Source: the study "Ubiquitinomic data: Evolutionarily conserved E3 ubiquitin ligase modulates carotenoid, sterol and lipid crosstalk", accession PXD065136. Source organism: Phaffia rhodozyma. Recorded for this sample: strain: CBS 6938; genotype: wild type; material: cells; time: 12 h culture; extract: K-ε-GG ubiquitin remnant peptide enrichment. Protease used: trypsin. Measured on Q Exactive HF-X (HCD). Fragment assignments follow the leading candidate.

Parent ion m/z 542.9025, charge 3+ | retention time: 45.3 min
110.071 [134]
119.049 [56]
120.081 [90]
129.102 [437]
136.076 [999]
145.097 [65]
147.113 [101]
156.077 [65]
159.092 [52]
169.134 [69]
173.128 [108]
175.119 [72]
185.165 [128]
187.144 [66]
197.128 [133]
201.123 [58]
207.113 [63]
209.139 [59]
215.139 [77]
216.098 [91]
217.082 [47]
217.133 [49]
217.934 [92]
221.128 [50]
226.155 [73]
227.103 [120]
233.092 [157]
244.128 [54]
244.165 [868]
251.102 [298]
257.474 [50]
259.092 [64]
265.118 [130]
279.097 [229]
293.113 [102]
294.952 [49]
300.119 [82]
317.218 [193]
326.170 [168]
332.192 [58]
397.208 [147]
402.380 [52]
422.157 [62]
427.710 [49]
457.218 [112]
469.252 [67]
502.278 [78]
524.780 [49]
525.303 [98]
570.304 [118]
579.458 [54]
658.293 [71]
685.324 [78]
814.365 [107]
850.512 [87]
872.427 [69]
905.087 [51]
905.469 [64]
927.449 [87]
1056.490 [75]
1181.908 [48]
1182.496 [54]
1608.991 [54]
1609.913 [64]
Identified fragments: immonium H at 110.071 | y1-H2O at 129.102 | immonium Y at 136.076 | y1 at 147.113 | y2-NH3 at 244.128 | a2 at 251.102 | b2 at 279.097 | y3 at 332.192 | int YEE at 422.157 | y4 at 469.252 | y6 at 685.324 | y7 at 814.365 | y8 at 927.449 | y9 at 1056.490
Call: YDYEEIESEHANK
Probability correct: 99%
Modified residues: none
Intensity explained: 36%
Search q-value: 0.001
Organism: Phaffia rhodozyma
Residues the ladder does not order: Y1-D2, Y3-E4, S8-E9, A11-N12